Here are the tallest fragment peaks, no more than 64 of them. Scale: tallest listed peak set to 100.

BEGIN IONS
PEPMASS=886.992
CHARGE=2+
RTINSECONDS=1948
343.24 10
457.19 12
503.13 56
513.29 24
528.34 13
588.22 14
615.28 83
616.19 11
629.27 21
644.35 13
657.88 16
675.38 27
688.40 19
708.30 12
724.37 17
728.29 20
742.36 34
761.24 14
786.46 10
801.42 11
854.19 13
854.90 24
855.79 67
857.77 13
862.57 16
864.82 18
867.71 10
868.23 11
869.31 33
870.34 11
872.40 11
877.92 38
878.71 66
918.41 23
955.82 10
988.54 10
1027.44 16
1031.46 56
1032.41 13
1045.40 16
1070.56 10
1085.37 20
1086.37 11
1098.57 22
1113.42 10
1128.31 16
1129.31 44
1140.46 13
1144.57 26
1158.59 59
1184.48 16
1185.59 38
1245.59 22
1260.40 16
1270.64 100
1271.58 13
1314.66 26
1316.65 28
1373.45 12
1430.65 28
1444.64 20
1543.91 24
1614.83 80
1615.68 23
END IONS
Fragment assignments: y4 (503.13), y6 +GD (675.38), y8 +NE (918.41), y9 +I (1031.46), y10 +I (1144.57), y11 +T (1245.59), y12 +A (1316.65), y13 +N (1430.65), b1 +(tmt)-L (343.24), b2 +N (457.19), b3 +A (528.34), b4 +T (629.27), b5 +I (742.36), b8 +INE (1098.57), b10 +GD (1270.64), b5-H2O (724.37), a8 (1070.56), precursor-H2O++ (877.92), y9 iso1 (1032.41), b10 iso1 (1271.58)
Peptide call: (tmt)-LNATIINEGDINTR
P(correct): 99%
Competing matches: none
Formula: C72[13C]4H130N21[15N]O26
Calculated monoisotopic mass: 1771.9631 Da
Matched intensity: 36%
Protein's organism: Escherichia coli

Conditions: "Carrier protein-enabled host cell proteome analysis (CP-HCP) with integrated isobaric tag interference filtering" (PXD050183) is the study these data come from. Derived from Escherichia coli. Sample details: strain: DH5-alpha; material: cell lysate digest; medium: LB broth. The peptides result from digestion with trypsin. The peptide ions were fragmented by CID; the mass spectrometer was Orbitrap Fusion. Fragment m/z values are accurate only to about 0.5.